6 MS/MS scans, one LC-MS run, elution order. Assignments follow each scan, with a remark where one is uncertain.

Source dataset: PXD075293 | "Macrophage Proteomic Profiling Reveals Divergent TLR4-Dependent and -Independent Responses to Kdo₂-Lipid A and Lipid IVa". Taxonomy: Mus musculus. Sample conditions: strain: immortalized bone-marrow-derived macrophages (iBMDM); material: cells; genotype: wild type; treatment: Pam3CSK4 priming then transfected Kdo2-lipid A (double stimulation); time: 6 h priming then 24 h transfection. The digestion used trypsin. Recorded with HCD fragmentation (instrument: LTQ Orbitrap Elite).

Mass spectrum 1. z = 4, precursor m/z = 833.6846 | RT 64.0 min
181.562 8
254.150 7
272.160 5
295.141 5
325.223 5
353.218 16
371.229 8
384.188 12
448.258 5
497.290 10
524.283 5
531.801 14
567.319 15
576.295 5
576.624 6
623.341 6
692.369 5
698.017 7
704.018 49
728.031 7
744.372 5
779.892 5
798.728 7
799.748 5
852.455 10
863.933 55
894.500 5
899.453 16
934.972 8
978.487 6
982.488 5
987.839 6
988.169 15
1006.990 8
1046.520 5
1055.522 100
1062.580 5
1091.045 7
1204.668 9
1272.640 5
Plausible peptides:
1) LASVPAGGAVAVSAAPGSAAPAAGSAPAAAEEKK(+57.02)DEK, very low, 15%
2) LASVPAGGAVAVSAAPGSAAPAAGSAPAAAEEKKDE(+57.02)K, very low, 10%
3) LASVPAGGAVAVSAAPGSAAPAAGSAPAAAEEKKD(+57.02)EK, very low, 5%
These differ only in where the modification sits.
Interpreted peaks under the best match: b3-18 (254.150) | b3 (272.160) | b4-18 (353.218) | b4 (371.229) | int. PGSAA (384.188) | y4 (576.295) | y22^3+ (704.018) | y14^2+ (744.372) | y15^2+ (779.892) | y17^2+ (863.933) | b11 (894.500) | y18^2+ (899.453) | y19^2+ (934.972) | y20^2+ (978.487) | y33^3+ (987.839) | y33^3+ iso1 (988.169) | y21^2+ (1006.990) | y22-18^2+ (1046.520) | y22^2+ (1055.522) | y23^2+ (1091.045) | b15-18 (1204.668) | y11 (1272.640)

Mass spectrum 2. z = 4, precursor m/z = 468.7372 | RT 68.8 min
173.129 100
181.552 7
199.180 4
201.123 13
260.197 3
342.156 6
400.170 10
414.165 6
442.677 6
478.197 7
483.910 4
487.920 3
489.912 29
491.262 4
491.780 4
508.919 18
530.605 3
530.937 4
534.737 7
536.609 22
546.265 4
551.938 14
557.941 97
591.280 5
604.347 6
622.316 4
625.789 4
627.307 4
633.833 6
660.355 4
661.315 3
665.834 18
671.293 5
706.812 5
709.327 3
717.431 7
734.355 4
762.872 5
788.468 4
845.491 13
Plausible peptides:
1) SIFGHSM(+15.99)GGHGALIC(+57.02)ALK, very high, 98%
Interpreted peaks: a2 (173.129) | b2 (201.123) | y2 (260.197) | int. FGH (342.156) | y14^3+ (489.912) | y4 (491.262) | y9^2+ (491.780) | y15^3+ (508.919) | y16^3+ (557.941) | y5 (604.347) | y12^2+ (622.316) | b13-18^2+ (625.789) | y13-64^2+ (633.833) | y13^2+ (665.834) | y6 (717.431) | y14^2+ (734.355) | y15^2+ (762.872) | y7 (788.468) | y8 (845.491)

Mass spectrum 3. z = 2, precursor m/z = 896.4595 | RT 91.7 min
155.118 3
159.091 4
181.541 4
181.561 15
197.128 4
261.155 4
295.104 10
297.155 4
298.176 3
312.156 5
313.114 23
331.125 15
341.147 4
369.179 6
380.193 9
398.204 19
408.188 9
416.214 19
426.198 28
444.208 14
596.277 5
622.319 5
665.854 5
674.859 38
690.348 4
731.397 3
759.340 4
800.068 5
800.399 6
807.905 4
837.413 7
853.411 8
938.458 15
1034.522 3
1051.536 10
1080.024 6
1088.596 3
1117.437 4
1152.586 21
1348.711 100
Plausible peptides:
1) EGGSIPVTLTFQEATGK(+57.02), very low, 20%
2) EGGSIPVTLTFQE(+57.02)ATGK, very low, 10%
These differ only in where the modification sits.
Interpreted peaks under the best match: int. PV (197.128) | y2 (261.155) | int. SIP (298.176) | b4-18 (313.114) | b4 (331.125) | y4-17 (416.214) | b5-18 (426.198) | b5 (444.208) | b7-18 (622.319) | y12-18^2+ (665.854) | y12^2+ (674.859) | y6 (690.348) | y13^2+ (731.397) | y7 (837.413) | y8 (938.458) | y9-17 (1034.522) | y9 (1051.536) | y10 (1152.586) | y12 (1348.711)

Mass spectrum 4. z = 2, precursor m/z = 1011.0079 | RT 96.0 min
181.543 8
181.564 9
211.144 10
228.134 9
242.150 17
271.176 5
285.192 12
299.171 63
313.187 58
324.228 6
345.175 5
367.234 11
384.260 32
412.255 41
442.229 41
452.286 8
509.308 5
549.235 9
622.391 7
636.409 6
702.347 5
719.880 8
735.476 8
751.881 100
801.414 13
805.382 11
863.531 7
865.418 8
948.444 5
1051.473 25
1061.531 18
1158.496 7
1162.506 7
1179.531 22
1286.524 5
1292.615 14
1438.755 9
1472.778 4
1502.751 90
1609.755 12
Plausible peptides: no confident match

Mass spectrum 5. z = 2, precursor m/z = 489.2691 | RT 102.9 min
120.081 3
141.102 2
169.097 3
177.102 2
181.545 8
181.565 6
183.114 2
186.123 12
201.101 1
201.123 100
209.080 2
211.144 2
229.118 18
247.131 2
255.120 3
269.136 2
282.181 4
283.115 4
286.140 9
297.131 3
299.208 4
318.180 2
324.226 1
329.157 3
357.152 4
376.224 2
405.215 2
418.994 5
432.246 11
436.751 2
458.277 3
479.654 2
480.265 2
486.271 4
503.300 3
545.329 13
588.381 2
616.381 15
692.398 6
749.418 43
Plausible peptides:
1) DIGFIK(+57.02)LD, moderate, 70%
Interpreted peaks: Imm-F (120.081) | a2 (201.123) | b2 (229.118) | y2 (247.131) | b3 (286.140) | int. IK(+57.02) (299.208) | int. IGF (318.180) | y3 (432.246) | precursor-18^2+ (480.265) | int. GFIK(+57.02) (503.300) | y4 (545.329) | y5 (692.398) | y6 (749.418)

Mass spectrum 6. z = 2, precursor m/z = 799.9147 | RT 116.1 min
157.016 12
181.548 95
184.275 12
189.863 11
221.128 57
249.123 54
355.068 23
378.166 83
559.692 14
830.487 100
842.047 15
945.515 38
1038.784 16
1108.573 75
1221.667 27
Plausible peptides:
1) TFEIYDPNLAFLR, high, 90%
Interpreted peaks: a2 (221.128) | b2 (249.123) | b3 (378.166) | y7 (830.487) | y8 (945.515) | y9 (1108.573) | y10 (1221.667)